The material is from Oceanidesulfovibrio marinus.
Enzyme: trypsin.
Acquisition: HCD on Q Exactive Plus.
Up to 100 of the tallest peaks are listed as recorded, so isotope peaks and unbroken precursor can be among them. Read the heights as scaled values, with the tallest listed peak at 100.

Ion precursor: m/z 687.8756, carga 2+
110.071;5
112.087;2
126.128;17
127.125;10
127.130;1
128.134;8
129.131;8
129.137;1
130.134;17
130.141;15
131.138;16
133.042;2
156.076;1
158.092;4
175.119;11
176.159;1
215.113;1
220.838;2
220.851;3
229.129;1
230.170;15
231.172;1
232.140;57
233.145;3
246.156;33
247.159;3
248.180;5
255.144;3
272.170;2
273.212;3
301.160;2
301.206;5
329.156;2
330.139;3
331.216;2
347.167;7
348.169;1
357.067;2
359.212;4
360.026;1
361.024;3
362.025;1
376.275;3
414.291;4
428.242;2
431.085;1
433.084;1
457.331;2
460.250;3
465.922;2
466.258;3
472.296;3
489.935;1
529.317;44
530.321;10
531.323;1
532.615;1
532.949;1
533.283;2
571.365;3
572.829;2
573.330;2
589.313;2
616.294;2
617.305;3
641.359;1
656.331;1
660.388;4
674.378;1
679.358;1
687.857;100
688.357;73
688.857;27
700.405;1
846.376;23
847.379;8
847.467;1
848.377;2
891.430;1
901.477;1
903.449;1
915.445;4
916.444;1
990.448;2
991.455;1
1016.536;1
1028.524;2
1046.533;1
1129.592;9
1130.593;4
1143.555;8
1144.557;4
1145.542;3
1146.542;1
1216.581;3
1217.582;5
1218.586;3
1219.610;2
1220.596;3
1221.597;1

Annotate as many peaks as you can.
112.087 imm(R-NH3), 126.128 reporter ion, 127.125 reporter ion, 127.130 reporter ion, 128.134 reporter ion, 129.131 reporter ion, 129.137 reporter ion, 130.134 reporter ion, 130.141 reporter ion, 131.138 reporter ion, 158.092 y1-NH3, 175.119 y1, 229.129 y2-NH3, 230.170 cleaved tag, 231.172 cleaved tag+i, 246.156 y2, 247.159 y2+i, 331.216 a1, 359.212 b1, 472.296 b2, 571.365 b3, 679.358 precursor-NH3^2, 700.405 b4, 901.477 b6, 903.449 y8, 1016.536 y9, 1129.592 b8, 1130.593 b8+i

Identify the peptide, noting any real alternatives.
[TMT6plex]-ELVENSLDAR, 0.99

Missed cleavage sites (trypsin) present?
Zero.

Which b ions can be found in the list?
b1, b2, b3, b4, b6 and b8.

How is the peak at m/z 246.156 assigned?
Assignment for m/z 246.156: y2, i.e. the last 2 residues (AR), charge 1+.